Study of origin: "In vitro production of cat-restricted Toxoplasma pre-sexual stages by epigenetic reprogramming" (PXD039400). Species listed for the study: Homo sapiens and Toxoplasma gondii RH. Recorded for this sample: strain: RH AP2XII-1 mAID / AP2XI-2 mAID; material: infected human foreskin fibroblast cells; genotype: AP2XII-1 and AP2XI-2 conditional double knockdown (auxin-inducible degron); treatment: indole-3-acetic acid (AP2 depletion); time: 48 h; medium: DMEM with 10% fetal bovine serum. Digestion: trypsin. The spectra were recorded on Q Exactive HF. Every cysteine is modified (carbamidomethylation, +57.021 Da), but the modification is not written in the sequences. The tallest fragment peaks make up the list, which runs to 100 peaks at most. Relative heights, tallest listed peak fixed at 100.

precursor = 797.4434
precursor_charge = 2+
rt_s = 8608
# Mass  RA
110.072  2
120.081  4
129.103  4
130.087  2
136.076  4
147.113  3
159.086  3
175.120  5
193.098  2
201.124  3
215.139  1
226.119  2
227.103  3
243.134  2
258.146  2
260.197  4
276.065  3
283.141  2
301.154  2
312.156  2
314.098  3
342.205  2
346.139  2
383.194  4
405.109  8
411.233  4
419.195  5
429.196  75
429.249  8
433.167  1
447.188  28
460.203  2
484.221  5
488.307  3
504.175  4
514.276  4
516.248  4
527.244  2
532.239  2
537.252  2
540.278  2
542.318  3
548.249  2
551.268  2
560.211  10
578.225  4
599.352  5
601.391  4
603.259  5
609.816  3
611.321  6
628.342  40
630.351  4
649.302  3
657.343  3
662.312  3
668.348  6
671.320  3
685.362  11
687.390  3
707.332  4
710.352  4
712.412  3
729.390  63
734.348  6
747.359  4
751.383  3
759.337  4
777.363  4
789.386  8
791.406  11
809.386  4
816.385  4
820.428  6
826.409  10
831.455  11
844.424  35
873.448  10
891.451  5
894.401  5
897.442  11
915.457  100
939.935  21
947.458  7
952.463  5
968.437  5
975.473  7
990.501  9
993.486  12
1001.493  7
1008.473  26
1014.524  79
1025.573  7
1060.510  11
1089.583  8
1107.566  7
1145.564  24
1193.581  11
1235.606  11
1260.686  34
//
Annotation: [(129.103, "y1-18"), (130.087, "y1-17"), (136.076, "imm. Y"), (147.113, "y1"), (193.098, "a2"), (260.197, "y2"), (488.307, "y4"), (532.239, "b5-18"), (601.391, "y5"), (687.390, "y12(2+)"), (975.473, "b9-18"), (993.486, "b9"), (1235.606, "b11"), (1260.686, "y11")]
Proposed peptide: GYISEKDTVLEVLK
Confidence in the match: high, 90%
Mods: none | Chemical formula: C72H120N16O24 | Theoretical neutral mass: 1592.8661 Da | Mass error: +3.8 ppm | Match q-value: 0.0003 | Protein match: Delta-aminolevulinic acid dehydratase (BN1205_057160, B9QJ12) | Taxon: Toxoplasma gondii | Residues whose order the peaks leave open: G1-Y2, S4-V9